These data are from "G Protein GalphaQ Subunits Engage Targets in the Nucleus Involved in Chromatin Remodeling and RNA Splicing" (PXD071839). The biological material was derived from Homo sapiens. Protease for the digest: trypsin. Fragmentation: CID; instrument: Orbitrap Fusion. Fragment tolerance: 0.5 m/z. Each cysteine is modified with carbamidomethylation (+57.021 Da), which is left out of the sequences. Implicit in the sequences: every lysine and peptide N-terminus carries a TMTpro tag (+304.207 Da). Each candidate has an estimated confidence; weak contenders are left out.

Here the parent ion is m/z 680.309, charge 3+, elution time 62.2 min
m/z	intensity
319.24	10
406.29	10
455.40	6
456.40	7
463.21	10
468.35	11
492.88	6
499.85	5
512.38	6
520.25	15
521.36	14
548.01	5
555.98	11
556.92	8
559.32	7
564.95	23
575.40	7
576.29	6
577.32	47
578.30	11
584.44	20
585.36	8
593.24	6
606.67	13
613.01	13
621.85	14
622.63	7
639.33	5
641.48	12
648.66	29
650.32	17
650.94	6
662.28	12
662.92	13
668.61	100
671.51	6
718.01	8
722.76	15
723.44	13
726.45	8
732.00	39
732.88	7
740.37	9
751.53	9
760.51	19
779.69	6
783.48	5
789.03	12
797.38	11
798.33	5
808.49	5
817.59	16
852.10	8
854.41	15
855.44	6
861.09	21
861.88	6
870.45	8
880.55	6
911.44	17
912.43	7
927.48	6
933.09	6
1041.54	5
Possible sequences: {"GSGGSYGGGGSGGGYGGGSGSR": "99%"}
Modifications: only the fixed ones
Chemical formula: C75[13C]7H124N26[15N]2O33
Calculated mass: 2037.9061 Da
Protein: Keratin, type I cytoskeletal 9 (KRT9, P35527)
Protein positions: 492-513
Taxon: Homo sapiens
Order not shown by the fragments: G1-G7, G20-S21
Explained peaks: [(577.32, "y7+"), (732.00, "b15++"), (564.95, "b11++"), (861.09, "b19++"), (584.44, "b12-H2O++"), (760.51, "b16++"), (650.32, "b5+ or b14++"), (911.44, "y11+"), (817.59, "b18++"), (520.25, "y6+"), (854.41, "y10+"), (621.85, "b13++"), (789.03, "b17++"), (641.48, "b14-H2O++"), (797.38, "y9+"), (578.30, "y7+ isotope"), (555.98, "b11-H2O++"), (406.29, "y4+"), (319.24, "y3+"), (463.21, "y5+"), (751.53, "b16-H2O++"), (740.37, "y8+"), (870.45, "b7+"), (852.10, "b19-H2O++"), (456.40, "y11++"), (912.43, "y11+ isotope"), (559.32, "y7-H2O+"), (927.48, "b8+"), (880.55, "b20-H2O++"), (933.09, "b21++"), (855.44, "y10+ isotope"), (499.85, "y12++"), (1041.54, "b10+"), (798.33, "y9+ isotope"), (808.49, "b18-H2O++")]